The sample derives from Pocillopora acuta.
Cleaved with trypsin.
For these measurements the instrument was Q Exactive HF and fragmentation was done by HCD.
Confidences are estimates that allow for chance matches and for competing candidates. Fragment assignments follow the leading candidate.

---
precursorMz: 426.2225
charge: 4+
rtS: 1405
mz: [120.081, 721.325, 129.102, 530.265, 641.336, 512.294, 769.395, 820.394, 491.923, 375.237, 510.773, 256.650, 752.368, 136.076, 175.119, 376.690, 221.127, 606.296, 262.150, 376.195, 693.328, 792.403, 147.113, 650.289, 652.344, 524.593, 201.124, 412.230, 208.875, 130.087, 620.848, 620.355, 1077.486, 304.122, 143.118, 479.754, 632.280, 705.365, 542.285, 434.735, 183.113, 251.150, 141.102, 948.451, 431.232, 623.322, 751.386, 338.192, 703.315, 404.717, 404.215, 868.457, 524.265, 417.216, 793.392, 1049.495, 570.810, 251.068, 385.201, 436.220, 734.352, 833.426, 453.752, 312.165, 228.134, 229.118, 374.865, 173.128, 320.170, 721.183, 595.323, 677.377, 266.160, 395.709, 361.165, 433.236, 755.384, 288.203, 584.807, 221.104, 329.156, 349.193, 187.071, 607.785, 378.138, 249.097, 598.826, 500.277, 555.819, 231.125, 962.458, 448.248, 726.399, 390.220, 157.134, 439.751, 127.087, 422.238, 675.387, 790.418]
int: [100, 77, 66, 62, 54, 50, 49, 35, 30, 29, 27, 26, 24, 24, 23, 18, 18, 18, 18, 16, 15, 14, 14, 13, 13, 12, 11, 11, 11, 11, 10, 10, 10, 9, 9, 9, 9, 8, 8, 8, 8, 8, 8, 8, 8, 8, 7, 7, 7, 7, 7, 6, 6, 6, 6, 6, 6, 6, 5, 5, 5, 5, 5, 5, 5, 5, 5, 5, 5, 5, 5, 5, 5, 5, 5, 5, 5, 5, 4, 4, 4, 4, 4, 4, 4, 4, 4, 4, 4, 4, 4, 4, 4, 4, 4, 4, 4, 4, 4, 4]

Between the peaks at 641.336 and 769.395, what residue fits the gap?
With a residue mass of 128.059, glutamine (Q) matches the gap of 128.059.

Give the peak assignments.
175.119 y_1 +R | 262.150 y_2 +S | 375.237 y_3 +L | 512.294 y_4 +H | 256.650 y_4++ | 641.336 y_5 +E | 769.395 y_6 +Q | 385.201 y_6++ | 868.457 y_7 +V | 434.735 y_7++ | 491.923 y_13+++ | 530.265 y_14+++ +D | 229.118 b_2 +ID | 623.322 y_5-H2O | 312.165 y_5-H2O++ | 751.386 y_6-H2O | 752.368 y_6-NH3 | 376.195 y_6-H2O++ | 376.690 y_6-NH3++ | 201.124 a_2 | 228.134 internal VQ | 251.150 internal HL | 329.156 internal DGR | 120.081 F immonium

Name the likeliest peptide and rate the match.
IDGRFSSAVQEHLSR
Confidence: 99%